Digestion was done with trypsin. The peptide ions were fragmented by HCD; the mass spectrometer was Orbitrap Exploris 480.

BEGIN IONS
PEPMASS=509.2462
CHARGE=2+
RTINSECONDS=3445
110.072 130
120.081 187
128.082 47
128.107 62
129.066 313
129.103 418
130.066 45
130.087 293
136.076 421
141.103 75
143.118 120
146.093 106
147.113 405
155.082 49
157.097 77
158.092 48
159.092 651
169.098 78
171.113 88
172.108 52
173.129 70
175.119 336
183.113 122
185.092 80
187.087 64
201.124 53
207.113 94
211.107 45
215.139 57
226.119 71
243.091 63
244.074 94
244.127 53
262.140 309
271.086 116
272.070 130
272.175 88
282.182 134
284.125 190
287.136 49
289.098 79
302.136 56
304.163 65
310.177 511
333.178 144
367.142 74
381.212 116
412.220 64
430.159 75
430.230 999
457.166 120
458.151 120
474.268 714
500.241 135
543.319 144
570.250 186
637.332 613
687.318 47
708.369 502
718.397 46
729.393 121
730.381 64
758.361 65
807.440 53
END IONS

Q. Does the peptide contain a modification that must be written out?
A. Yes. To be listed: carbamidomethylation on C2.

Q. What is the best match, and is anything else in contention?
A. QC(cam)WLPADK (confident, 99%)

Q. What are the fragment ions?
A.
m/z 430.230: y4
m/z 159.092: imm. W
m/z 129.103: y1-18
m/z 147.113: y1
m/z 262.140: y2
m/z 130.087: y1-17
m/z 284.125: int(PAD)
m/z 570.250: b4-18
m/z 333.178: y3
m/z 543.319: y5
m/z 500.241: precursor-18(2+)
m/z 282.182: int(LPA)
m/z 272.070: b2-17
m/z 729.393: y6
m/z 458.151: b3-17
m/z 457.166: b3-18
m/z 271.086: b2-18
m/z 289.098: b2
m/z 412.220: y4-18
m/z 244.127: y2-18

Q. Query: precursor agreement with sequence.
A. The theoretical value, m/z 509.2448, yields a relative error of +2.8 ppm.